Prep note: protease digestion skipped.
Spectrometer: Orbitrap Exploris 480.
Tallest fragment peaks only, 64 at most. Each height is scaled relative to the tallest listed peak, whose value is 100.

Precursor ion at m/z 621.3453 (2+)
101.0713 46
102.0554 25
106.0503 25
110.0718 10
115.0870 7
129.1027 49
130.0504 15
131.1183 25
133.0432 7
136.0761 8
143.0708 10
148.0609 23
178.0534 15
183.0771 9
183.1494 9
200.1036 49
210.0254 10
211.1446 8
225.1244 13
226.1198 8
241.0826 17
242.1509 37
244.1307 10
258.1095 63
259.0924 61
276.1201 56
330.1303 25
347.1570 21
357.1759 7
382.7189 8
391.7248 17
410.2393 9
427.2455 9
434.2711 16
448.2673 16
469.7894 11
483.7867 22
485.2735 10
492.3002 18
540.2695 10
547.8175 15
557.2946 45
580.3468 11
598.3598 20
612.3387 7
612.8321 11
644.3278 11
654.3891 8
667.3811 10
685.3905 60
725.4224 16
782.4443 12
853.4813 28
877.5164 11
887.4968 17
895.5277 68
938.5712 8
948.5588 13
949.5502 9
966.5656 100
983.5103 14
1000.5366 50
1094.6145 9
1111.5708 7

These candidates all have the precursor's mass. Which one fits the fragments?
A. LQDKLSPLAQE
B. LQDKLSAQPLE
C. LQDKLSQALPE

The peptide is LQDKLSPLAQE (A). Matched ions (b and y): 19 for A, 11 for B and 11 for C.

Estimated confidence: 99%
Assignments:
| m/z | ion |
|---|---|
| 966.57 | b9 |
| 895.53 | b8 |
| 258.11 | y2-H2O |
| 259.09 | y2-NH3 |
| 685.39 | b6 |
| 276.12 | y2 |
| 1000.54 | y9 |
| 200.10 | internal AQ |
| 101.07 | Imm-Q |
| 557.29 | y5 |
| 242.15 | b2 |
| 102.06 | Imm-E |
| 330.13 | y3-NH3 |
| 148.06 | y1 |
| 483.79 | b9²⁺ |
| 347.16 | y3 |
| 598.36 | b5 |
| 391.72 | b7²⁺ |
| 448.27 | b8²⁺ |
| 547.82 | b10²⁺ |
| 130.05 | y1-H2O |
| 983.51 | y9-NH3 |
| 225.12 | b2-NH3 |
| 948.56 | b9-H2O |
| 782.44 | b7 |
| 580.35 | b5-H2O |
| 644.33 | y6 |
| 612.83 | p-NH3²⁺ |
| 877.52 | b8-H2O |
| 485.27 | b4 |
| 244.13 | internal DK |
| 667.38 | b6-H2O |
| 540.27 | y5-NH3 |
| 410.24 | internal PLAQ |
| 1094.61 | b10 |
| 183.15 | internal PL-CO |
| 211.14 | internal PL |
| 938.57 | a9 |
| 382.72 | b7-H2O²⁺ |
| 1111.57 | y10-NH3 |
| 612.34 | p-H2O²⁺ |
| 357.18 | b3 |